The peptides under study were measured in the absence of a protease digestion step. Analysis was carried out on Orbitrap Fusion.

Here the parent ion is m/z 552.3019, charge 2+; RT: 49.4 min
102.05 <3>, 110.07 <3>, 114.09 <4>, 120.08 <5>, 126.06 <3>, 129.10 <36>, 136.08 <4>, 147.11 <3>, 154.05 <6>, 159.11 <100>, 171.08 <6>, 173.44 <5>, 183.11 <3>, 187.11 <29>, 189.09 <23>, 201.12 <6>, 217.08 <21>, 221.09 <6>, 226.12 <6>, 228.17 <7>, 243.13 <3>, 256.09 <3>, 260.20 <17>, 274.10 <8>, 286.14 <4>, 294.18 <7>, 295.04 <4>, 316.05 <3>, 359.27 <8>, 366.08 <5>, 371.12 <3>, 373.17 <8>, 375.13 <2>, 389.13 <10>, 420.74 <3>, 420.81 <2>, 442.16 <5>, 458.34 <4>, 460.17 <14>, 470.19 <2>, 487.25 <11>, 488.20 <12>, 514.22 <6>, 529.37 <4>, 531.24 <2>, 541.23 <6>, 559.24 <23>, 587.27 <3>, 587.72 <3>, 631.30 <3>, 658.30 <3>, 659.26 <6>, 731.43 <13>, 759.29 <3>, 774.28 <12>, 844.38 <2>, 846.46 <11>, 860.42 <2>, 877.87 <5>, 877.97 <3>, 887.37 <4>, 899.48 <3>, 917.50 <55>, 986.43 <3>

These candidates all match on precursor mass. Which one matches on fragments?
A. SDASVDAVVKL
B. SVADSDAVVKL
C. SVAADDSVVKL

Answer: B, SVADSDAVVKL.

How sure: confident, 99%
Marked peaks:
114.09	y1-H2O
159.11	a2
187.11	b2
228.17	int(VK)
256.09	int(ADS-H2O)
260.20	y2
274.10	int(ADS)
286.14	int(VAD)
359.27	y3
373.17	b4
389.13	int(ADSD)
458.34	y4
529.37	y5
731.43	y7
846.46	y8
899.48	y9-H2O
917.50	y9